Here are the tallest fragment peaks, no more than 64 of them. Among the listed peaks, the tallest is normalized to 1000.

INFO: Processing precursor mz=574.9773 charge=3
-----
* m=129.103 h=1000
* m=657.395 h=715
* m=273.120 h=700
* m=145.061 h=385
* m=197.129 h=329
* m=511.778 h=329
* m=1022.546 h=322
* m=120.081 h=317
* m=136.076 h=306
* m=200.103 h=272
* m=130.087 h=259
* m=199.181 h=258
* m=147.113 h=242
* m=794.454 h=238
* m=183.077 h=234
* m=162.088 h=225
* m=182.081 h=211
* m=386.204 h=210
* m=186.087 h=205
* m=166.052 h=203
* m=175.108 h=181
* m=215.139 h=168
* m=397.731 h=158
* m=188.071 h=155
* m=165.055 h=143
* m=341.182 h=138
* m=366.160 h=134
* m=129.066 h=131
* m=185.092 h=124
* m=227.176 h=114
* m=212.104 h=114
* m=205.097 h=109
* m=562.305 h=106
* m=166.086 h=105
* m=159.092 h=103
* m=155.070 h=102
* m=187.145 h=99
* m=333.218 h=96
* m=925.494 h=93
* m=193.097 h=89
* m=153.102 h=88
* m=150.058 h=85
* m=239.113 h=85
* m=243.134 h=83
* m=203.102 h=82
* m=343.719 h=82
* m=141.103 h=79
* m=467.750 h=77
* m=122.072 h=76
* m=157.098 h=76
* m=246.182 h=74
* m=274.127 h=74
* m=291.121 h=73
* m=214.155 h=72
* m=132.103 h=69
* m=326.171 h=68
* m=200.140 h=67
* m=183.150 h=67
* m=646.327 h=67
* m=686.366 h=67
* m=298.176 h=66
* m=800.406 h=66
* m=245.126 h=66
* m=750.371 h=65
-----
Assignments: 129.10 [y1-H2O], 657.40 [y6], 273.12 [b3], 145.06 [b2], 511.78 [y9^2], 1022.55 [y9], 130.09 [y1-NH3], 147.11 [y1], 794.45 [y7], 386.20 [b4], 215.14 [y4-NH3^2], 397.73 [y7^2], 366.16 [int(PMH)], 562.31 [y10^2], 333.22 [y3], 925.49 [y8], 246.18 [y2], 245.13 [a3]
Peptide call: SGQLITTPMHPNISVK (99%)
Modified residues: none | Mass error: -2.0 ppm | Share of listed intensity explained: 47% | Backbone bonds with an ion: 11 of 15 | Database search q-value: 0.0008 | Taxon: Nitrospira moscoviensis | Observed mass: 1721.910 Da | Order not shown by the fragments: S1-G2, I5-T6, P11-I13

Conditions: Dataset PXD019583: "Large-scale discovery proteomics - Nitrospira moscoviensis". Biological source: Nitrospira moscoviensis. The protease used was chymotrypsin. The instrument was Q Exactive.